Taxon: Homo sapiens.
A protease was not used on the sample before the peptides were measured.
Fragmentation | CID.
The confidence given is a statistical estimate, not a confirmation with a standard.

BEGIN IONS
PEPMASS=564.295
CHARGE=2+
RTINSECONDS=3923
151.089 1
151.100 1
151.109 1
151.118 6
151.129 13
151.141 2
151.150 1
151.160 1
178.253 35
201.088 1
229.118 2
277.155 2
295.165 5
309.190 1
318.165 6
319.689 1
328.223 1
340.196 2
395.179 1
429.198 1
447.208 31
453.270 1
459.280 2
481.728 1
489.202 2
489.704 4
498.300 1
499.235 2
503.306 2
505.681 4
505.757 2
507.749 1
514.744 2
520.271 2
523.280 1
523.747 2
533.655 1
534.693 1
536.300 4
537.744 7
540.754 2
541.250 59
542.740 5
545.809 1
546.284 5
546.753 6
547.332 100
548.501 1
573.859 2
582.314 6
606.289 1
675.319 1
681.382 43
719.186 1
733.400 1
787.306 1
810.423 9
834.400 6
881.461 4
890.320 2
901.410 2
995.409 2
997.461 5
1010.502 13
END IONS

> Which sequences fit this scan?
* LLPEEVEAEV (confident)

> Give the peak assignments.
681.382 (b6), 447.208 (y4), 1010.502 (b9), 810.423 (b7), 582.314 (b5), 318.165 (y3), 881.461 (b8), 901.410 (y8), 229.118 (y2-H2O), 675.319 (y6), 429.198 (y4-H2O), 453.270 (b4)

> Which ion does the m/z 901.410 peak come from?
Peak m/z 901.410 -> y8: the last 8 residues (PEEVEAEV), charge 1+.

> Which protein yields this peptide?
Nucleolar protein 58 (NOP58, Q9Y2X3), residues 225 to 234.